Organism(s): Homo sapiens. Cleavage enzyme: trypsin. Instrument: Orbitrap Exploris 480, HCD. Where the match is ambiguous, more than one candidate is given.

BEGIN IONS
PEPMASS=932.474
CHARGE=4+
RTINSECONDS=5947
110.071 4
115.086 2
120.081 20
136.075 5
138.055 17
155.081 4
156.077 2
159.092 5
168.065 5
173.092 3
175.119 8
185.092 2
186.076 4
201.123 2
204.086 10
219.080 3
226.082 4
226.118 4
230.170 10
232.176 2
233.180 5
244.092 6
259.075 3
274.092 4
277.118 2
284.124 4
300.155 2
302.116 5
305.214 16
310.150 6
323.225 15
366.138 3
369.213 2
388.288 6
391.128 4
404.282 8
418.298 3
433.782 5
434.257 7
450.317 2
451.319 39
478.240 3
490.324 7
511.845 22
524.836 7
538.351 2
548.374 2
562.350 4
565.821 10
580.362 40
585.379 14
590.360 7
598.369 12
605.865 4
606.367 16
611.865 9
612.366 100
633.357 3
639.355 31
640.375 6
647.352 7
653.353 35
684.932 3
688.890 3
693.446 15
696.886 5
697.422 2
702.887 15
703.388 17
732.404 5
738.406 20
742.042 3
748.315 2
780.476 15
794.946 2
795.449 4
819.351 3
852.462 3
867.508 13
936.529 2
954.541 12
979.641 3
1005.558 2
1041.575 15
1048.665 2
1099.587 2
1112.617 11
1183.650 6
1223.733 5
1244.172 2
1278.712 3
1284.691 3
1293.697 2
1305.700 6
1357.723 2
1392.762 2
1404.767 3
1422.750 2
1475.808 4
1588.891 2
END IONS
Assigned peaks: y1 451.319 | y2 580.362 | y3 693.446 | y4 780.476 | y5 867.508 | y6 954.541 | y7 1041.575 | y8 1112.617 | y9 1183.650 | y10 1284.691 | b1 434.257 | b2(2+) 433.782 | b3 979.641 | b3(2+) 490.324 | b4(2+) 565.821 | b5 1293.697 | b5(2+) 647.352 | b6 1392.762 | b6(2+) 696.886 | b7(2+) 732.404 | y2-H2O 562.350 | y6-H2O 936.529 | internal ALD 300.155 | imm. F 120.081 | imm. Y 136.075 | tag ion 305.214
Peptide: [TMTpro]-EK[TMTpro]LC[Trioxidation]YVALDFEQEM[Oxidation]ATAASSSSLEK[TMTpro]
Assignment confidence: fairly confident, 90%
Mods: a TMTpro tag on the N-terminus, a TMTpro tag on K2, trioxidation on C4, oxidation on M14 and a TMTpro tag on K25; Monoisotopic mass: 3725.8837 Da; Matched intensity: 33%; Cleavages seen: 17 of 24; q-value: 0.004; Measured neutral mass: 3725.867 Da